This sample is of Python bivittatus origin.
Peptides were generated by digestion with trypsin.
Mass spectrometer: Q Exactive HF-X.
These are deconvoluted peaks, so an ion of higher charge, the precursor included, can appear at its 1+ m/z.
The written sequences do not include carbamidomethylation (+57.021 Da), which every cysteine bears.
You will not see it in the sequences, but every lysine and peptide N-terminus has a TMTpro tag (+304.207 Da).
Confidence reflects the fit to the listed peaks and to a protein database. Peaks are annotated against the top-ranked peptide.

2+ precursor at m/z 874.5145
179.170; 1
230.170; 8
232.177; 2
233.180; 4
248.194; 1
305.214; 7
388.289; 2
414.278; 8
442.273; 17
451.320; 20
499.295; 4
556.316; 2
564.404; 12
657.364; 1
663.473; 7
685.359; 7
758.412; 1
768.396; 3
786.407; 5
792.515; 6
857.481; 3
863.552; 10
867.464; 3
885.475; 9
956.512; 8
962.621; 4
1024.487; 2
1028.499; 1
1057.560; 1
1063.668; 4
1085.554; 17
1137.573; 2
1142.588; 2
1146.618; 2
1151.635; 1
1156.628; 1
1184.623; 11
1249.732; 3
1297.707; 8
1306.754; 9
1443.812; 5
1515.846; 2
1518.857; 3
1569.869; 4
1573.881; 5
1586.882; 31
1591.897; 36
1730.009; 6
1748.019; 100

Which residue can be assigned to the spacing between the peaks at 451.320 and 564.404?
Here the gap is 113.084, a match for leucine or isoleucine (L/I) with its residue mass of 113.084.

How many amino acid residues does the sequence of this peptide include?
Its length is 11 residues.

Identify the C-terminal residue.
Lysine, i.e. K.

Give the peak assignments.
y1 +K = 451.320, y2 +L = 564.404, y3 +V = 663.473, y4 +E = 792.515, y5 +A = 863.552, y6 +V = 962.621, y7 +T = 1063.668, y9 +GE = 1249.732, y10 +G = 1306.754, b1 +H = 442.273, b2 +G = 499.295, b3 +G = 556.316, b4 +E = 685.359, b5 +T = 786.407, b6 +V = 885.475, b7 +A = 956.512, b8 +E = 1085.554, b9 +V = 1184.623, b10 +L = 1297.707, b5-H2O = 768.396, b6-H2O = 867.464, a1 = 414.278, a4 = 657.364, a5 = 758.412, a6 = 857.481, a8 = 1057.560, a9 = 1156.628, parent = 1748.019, intact tag = 305.214

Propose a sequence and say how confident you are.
{"HGGETVAEVLK": "secure"}